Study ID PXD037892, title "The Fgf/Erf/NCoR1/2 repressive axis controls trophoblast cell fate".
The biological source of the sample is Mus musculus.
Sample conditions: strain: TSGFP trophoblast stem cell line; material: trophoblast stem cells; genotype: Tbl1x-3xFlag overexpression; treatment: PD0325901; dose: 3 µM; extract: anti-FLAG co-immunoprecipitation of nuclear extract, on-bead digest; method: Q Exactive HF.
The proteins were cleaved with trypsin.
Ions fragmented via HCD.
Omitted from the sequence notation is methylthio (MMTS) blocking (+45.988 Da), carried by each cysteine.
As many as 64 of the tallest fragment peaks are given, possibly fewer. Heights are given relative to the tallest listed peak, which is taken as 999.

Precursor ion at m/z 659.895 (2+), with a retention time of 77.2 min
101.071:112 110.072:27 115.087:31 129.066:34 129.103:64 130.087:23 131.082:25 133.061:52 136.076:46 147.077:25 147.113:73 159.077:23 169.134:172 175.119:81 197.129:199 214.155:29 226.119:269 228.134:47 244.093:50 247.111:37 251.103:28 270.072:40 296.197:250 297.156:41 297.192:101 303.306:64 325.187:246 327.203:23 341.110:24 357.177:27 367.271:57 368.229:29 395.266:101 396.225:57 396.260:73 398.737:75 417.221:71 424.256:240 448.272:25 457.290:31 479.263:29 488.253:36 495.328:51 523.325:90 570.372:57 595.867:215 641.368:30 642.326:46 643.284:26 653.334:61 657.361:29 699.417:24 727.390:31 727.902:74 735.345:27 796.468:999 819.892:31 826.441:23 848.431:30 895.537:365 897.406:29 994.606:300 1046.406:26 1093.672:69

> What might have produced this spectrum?
#1 GAPVVVPELGKPR: 0.99

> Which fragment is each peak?
101.071 (a2) | 129.066 (b2) | 169.134 (internal PV-CO) | 175.119 (y1) | 197.129 (internal PV) | 226.119 (b3) | 296.197 (internal PVV) | 297.192 (a4) | 325.187 (b4) | 395.266 (internal PVVV) | 396.260 (a5) | 398.737 (y7++) | 424.256 (b5) | 448.272 (y8++) | 457.290 (y4) | 495.328 (a6) | 523.325 (b6) | 570.372 (y5) | 595.867 (y11++) | 699.417 (y6) | 796.468 (y7) | 895.537 (y8) | 994.606 (y9) | 1093.672 (y10)

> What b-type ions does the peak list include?
b2, b3, b4, b5 and b6.

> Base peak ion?
The signal at m/z 796.468 is annotated y7: the last 7 residues (PELGKPR), charge 1+.

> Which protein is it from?
Nuclear receptor corepressor 2 (Ncor2, Q9WU42), residues 1495 to 1507.